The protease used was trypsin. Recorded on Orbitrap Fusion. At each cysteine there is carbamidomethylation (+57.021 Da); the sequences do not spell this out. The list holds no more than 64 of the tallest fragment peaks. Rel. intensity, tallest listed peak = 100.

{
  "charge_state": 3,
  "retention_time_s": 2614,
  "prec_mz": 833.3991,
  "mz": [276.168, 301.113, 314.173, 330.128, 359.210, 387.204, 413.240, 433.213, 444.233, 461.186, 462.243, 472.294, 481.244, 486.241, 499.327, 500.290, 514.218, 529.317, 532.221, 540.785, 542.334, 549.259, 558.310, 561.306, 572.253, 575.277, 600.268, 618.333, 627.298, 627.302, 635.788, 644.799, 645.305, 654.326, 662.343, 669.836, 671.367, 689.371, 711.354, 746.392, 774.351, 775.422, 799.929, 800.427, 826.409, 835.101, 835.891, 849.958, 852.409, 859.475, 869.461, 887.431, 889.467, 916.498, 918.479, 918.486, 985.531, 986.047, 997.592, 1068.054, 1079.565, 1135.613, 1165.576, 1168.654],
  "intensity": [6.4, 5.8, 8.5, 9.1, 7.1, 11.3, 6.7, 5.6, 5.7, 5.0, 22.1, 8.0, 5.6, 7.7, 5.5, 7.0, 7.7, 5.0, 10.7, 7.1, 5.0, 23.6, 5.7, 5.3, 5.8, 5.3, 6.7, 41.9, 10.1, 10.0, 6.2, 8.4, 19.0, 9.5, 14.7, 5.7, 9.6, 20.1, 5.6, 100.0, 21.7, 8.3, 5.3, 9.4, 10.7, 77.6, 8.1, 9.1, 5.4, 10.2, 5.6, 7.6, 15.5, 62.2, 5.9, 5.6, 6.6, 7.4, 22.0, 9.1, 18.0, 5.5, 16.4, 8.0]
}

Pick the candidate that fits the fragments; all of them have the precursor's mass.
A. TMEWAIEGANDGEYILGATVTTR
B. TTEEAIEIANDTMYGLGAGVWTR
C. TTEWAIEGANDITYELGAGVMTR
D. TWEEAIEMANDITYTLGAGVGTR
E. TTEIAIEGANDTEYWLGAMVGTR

B fits best. The counts of b and y ions that match are 1 for A, 14 for B, 1 for C, 2 for D and 1 for E.

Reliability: 0.99
Fragment assignments: [(276.168, "y2"), (462.243, "y3"), (561.306, "y4"), (618.333, "y5"), (689.371, "y6"), (746.392, "y7"), (859.475, "y8"), (916.498, "y9"), (1079.565, "y10"), (461.186, "b4"), (532.221, "b5"), (645.305, "b6"), (774.351, "b7"), (887.431, "b8"), (444.233, "y3-H2O"), (671.367, "y6-H2O"), (514.218, "b5-H2O"), (627.298, "b6-H2O"), (301.113, "int(AND)"), (314.173, "int(EAI)"), (330.128, "int(EEA)"), (387.204, "int(VWT)")]